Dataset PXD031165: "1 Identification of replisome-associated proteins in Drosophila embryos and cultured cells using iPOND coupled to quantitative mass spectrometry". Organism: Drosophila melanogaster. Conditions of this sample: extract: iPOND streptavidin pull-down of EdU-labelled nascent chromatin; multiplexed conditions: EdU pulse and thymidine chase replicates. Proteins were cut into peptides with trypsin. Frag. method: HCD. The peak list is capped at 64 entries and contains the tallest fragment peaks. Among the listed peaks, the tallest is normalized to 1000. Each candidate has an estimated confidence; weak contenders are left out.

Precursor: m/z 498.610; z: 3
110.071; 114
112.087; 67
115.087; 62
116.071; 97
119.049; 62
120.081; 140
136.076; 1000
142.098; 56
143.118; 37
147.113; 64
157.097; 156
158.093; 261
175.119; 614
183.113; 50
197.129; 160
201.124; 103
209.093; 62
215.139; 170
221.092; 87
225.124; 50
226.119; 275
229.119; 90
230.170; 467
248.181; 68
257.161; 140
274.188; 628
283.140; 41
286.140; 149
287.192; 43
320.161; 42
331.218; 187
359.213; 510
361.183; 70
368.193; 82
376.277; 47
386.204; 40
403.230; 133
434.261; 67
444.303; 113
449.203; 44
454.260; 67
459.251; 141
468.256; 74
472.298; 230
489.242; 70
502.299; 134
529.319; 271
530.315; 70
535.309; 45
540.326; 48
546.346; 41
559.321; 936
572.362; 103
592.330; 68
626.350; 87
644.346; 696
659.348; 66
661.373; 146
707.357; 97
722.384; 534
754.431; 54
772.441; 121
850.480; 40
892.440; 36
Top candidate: EIGDK(+229.16)YGVEVR
Certainty: very high
Modifications: a TMT 6/10/11-plex tag on K5
Theoretical neutral mass: 1492.8088 Da
Bonds covered: 8 of 10
From protein: RH59310p (spidey, Q9W3N1)
Residues: 95-105
Taxon: Drosophila melanogaster
Measured neutral mass: 1492.808 Da
Order not shown by the fragments: E1-I2, G3-D4
Peak assignments:
  136.08 Imm-Y
  559.32 y5
  274.19 y2
  175.12 y1
  722.38 y6
  230.17 whole tag
  158.09 y1-NH3
  215.14 a2
  157.10 int GV
  286.14 int IGD
  459.25 b6-H2O++
  257.16 y2-NH3
  502.30 y4
  403.23 y3
  772.44 b5
  201.12 int VE-CO
  229.12 int VE
  221.09 int YG
  626.35 y9++
  468.26 b6++
  530.32 int GDK(+229.16)
  112.09 Imm-R-NH3
  754.43 b5-H2O
  225.12 b2-H2O
  540.33 y7++
  449.20 int YGVE
  320.16 int YGV
  386.20 y3-NH3